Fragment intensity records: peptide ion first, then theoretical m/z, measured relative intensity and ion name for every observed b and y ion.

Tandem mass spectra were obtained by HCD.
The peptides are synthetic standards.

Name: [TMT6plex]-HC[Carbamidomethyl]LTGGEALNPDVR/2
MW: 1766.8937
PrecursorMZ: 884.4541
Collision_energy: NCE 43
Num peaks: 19
175.119 39 y1
274.187 100 y2
367.229 27 b1
486.267 5 y4
492.742 4 b7^2+
527.260 18 b2
528.261 6 b8^2+
600.310 1 y5
640.344 8 b3
713.394 2 y6
741.392 3 b4
784.431 3 y7
798.413 3 b5
855.434 3 b6
984.477 6 b7
1027.517 3 y10
1055.514 3 b8
1128.564 2 y11
1241.648 1 y12

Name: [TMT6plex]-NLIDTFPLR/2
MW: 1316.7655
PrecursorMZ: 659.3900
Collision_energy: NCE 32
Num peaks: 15
175.119 38 y1
344.213 22 b1
385.256 9 y3
457.297 22 b2
532.324 3 y4
570.381 16 b3
633.372 100 y5
685.408 97 b4
748.399 12 y6
786.456 28 b5
861.483 16 y7
933.524 38 b6
974.567 12 y8
1030.577 6 b7
1143.661 16 b8

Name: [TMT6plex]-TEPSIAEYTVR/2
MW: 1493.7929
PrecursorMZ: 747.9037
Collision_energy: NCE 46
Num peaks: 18
175.119 100 y1
274.187 13 y2
331.218 52 b1
375.235 7 y3
460.260 57 b2
538.298 24 y4
557.313 6 b3
644.345 56 b4
667.341 4 y5
738.378 8 y6
757.429 27 b5
828.466 21 b6
851.462 5 y7
938.494 4 y8
957.509 20 b7
1035.547 24 y9
1120.572 2 b8
1164.589 2 y10

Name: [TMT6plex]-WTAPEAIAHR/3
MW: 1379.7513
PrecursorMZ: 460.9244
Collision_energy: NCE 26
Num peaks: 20
156.593 1 y2^2+
175.119 9 y1
192.111 5 y3^2+
248.653 11 y4^2+
284.172 11 y5^2+
312.178 12 y2
383.215 50 y3
397.219 65 y7^2+
416.250 4 b1
432.738 1 y8^2+
496.299 32 y4
517.297 31 b2
567.336 47 y5
588.334 100 b3
696.379 24 y6
793.432 23 y7
814.430 26 b5
885.467 25 b6
998.551 1 b7
1069.588 1 b8

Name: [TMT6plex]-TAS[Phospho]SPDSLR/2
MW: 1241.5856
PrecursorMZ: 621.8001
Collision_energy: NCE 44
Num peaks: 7
175.119 100 y1
288.203 9 y2
331.218 29 b1
375.235 91 y3
402.255 16 b2
587.315 13 y5
674.347 8 y6

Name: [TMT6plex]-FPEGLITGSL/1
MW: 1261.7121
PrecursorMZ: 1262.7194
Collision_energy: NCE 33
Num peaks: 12
219.134 1 y2
276.155 1 y3
377.239 100 b1
474.291 7 b2
490.287 3 y5
603.334 37 b3
660.355 37 b4
773.440 82 b5
886.524 77 b6
987.571 21 b7
1044.593 10 b8
1131.625 11 b9

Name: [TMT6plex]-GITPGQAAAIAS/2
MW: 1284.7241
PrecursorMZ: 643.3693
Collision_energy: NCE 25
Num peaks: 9
177.087 10 y2
290.171 10 y3
400.276 5 b2
501.323 35 b3
783.456 20 b6
854.493 15 b7
925.530 25 b8
996.568 100 b9
1109.652 10 b10